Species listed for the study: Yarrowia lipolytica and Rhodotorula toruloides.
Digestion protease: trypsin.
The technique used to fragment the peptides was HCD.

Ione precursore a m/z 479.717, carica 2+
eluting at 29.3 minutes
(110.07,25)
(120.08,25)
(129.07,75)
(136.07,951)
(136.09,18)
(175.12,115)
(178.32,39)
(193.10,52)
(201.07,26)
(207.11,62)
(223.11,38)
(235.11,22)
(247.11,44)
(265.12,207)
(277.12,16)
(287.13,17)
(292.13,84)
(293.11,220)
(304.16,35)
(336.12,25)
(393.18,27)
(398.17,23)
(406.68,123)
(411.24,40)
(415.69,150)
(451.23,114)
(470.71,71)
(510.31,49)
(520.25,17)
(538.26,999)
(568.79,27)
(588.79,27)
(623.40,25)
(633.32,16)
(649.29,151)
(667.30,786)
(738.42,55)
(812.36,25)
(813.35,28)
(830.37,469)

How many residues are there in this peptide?
Number of residues: 8.

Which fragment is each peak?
{"175.12": "y1", "304.16": "y2", "451.23": "y3", "538.26": "y4", "667.30": "y5", "830.37": "y6", "415.69": "y6++", "129.07": "b2", "292.13": "b3", "287.13": "y2-NH3", "520.25": "y4-H2O", "649.29": "y5-H2O", "812.36": "y6-H2O", "406.68": "y6-H2O++", "470.71": "precursor-H2O++", "207.11": "internal AY-CO", "235.11": "internal AY", "265.12": "internal YE-CO", "277.12": "internal FE", "293.11": "internal YE", "120.08": "imm(F)", "136.07": "imm(Y)"}

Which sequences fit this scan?
GAYESFER
Confidence: 0.99

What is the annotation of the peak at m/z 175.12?
The peak at m/z 175.12 is the ion y1, which here means the last residue (R), charge 1+.

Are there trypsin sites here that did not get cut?
No missed cleavages.

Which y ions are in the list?
y1, y2, y3, y4, y5 and y6.

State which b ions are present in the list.
b2 and b3.